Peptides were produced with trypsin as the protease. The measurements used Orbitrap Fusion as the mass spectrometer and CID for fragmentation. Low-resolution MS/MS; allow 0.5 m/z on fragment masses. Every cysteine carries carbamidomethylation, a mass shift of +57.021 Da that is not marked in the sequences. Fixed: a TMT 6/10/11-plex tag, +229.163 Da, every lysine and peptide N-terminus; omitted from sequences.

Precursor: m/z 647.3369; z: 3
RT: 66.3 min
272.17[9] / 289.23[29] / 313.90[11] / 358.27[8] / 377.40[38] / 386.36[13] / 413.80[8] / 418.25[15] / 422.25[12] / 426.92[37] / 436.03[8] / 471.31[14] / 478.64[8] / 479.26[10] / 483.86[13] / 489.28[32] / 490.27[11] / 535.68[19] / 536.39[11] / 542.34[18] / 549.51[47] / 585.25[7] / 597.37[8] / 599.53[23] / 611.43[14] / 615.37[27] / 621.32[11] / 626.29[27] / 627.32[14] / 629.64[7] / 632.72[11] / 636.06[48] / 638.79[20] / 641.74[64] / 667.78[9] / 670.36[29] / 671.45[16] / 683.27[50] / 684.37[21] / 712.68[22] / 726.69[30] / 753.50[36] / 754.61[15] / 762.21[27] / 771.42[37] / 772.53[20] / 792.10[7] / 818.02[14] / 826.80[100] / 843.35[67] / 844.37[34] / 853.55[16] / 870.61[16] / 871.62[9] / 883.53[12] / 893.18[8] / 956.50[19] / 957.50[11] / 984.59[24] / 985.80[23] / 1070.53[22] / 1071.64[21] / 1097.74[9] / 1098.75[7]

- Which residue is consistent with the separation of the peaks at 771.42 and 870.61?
  The peaks are 99.19 apart, matching valine (V) with residue mass 99.07.

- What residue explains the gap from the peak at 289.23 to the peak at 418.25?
  Measured gap 129.02 versus residue mass 129.04: a match to glutamate (E).

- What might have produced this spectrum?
  QLAGATVNLCGHAENR
Est. probability: 99%
Other candidates: none in contention

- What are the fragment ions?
  826.80 [b14++] | 843.35 [y7] | 683.27 [y6] | 636.06 [y11++] | 549.51 [b9++] | 771.42 [b6] | 844.37 [y7 isotope] | 489.28 [y4] | 726.69 [b12++] | 670.36 [b5] | 289.23 [y2] | 762.21 [b13++] | 626.29 [y5] | 984.59 [b8] | 1070.53 [y9] | 684.37 [y6 isotope] | 772.53 [b6 isotope] | 535.68 [y9++] | 956.50 [y8] | 542.34 [b3] | 870.61 [b7] | 853.55 [b7-NH3] | 418.25 [y3] | 471.31 [b2] | 627.32 [y5 isotope] | 483.86 [b8-H2O++] | 883.53 [b15++] | 422.25 [y7++] | 490.27 [y4 isotope] | 957.50 [y8 isotope] | 871.62 [b7 isotope] | 1097.74 [b9] | 272.17 [y2-NH3] | 358.27 [b1] | 478.64 [y8++] | 436.03 [b7++] | 1098.75 [b9 isotope] | 792.10 [y15++] | 629.64 [b10++] | 585.25 [y10++]

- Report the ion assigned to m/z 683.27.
  m/z 683.27: y6, the last 6 residues (GHAENR), charge 1+.

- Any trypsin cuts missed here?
  Zero missed sites.

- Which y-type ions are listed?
  y2, y3, y4, y5, y6, y7, y8, y9, y10, y11 and y15.

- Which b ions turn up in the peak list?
  b1, b2, b3, b5, b6, b7, b8, b9, b10, b12, b13, b14 and b15.